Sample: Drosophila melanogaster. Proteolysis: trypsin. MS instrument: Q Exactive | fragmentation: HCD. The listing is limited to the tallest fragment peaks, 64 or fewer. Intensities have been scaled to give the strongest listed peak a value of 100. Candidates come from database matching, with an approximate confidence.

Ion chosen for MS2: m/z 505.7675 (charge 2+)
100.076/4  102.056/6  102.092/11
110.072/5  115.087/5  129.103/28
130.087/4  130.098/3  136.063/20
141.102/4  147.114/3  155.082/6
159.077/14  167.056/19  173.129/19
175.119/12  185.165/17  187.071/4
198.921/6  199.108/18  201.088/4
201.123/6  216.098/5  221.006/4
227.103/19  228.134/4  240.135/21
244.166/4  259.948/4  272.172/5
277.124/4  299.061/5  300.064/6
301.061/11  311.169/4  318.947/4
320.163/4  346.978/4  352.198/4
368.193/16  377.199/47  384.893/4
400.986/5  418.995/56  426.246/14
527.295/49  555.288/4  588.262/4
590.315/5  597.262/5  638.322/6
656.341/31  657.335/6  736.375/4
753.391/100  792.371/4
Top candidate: ASVPETGPPR - 0.99
PTMs: none
Mass error: +1.2 ppm
Intensity explained: 54%
Bonds covered: 7 of 9
Protein: Smrter, isoform G (Smr, M9PGZ8)
Measured neutral mass: 1009.520 Da
Stretches of unproven order: A1-S2, G7-P8
Fragment matches: immonium E = 102.056, internal-GP = 155.082, b2 = 159.077, y1 = 175.119, internal-PE-CO = 199.108, internal-PE = 227.103, b3-H2O = 240.135, y2 = 272.172, y6-NH3 2+ = 320.163, y3-NH3 = 352.198, y7-H2O 2+ = 368.193, y7 2+ = 377.199, y4 = 426.246, y5 = 527.295, y6-H2O = 638.322, y6 = 656.341, y7 = 753.391